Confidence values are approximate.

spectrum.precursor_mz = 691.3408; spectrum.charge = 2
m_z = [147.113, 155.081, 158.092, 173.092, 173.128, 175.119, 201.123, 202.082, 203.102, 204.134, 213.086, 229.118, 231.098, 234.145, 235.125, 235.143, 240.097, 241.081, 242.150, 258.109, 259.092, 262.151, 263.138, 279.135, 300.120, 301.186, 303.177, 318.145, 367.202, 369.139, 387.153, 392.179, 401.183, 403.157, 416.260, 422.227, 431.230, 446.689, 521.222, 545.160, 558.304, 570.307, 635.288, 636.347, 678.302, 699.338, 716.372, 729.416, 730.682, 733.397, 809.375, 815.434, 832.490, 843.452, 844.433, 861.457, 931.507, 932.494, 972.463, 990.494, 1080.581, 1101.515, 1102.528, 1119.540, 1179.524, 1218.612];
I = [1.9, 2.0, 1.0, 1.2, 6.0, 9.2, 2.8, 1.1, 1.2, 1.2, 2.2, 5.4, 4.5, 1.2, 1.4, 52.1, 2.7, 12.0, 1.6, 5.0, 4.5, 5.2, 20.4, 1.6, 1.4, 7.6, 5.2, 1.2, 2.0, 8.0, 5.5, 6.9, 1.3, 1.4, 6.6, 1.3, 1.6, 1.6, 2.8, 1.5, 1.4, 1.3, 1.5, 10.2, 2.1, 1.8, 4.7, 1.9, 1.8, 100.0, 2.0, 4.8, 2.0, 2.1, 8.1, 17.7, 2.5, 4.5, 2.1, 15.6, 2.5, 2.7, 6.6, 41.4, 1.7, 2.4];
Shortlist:
#1 YVEEQPGYLQR | 99%
Modifications: none | Molecular formula: C62H92N16O20 | Precursor error: -0.2 ppm | Intensity explained: 81% | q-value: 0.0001
Identified fragments:
155.08 → internal PG
158.09 → y(1)-NH3
175.12 → y(1)
201.12 → internal VE-CO
229.12 → internal VE
231.10 → internal EE-CO
235.14 → a(2)
240.10 → internal EQ-H2O
241.08 → internal EE-H2O
242.15 → internal LQ
258.11 → internal EQ
259.09 → internal EE
263.14 → b(2)
303.18 → y(2)
318.15 → internal PGY
367.20 → y(6)²⁺
369.14 → internal EEQ-H2O
387.15 → internal EEQ
392.18 → b(3)
416.26 → y(3)
431.23 → y(7)²⁺
521.22 → b(4)
636.35 → y(5)
716.37 → y(6)-NH3
733.40 → y(6)
844.43 → y(7)-NH3
861.46 → y(7)
990.49 → y(8)
1119.54 → y(9)
1218.61 → y(10)

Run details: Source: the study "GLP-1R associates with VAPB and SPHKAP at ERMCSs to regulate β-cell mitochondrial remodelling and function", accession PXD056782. Material from Rattus norvegicus was analysed. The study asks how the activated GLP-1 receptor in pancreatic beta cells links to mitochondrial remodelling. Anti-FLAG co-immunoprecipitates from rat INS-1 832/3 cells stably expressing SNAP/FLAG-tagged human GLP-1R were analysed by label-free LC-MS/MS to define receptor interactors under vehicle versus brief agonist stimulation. The sample: material: beta cell line (insulinoma cells); extract: anti-FLAG co-immunoprecipitate, on-bead tryptic digest. The enzyme used for digestion was trypsin. Which instrument and fragmentation? Q Exactive and HCD.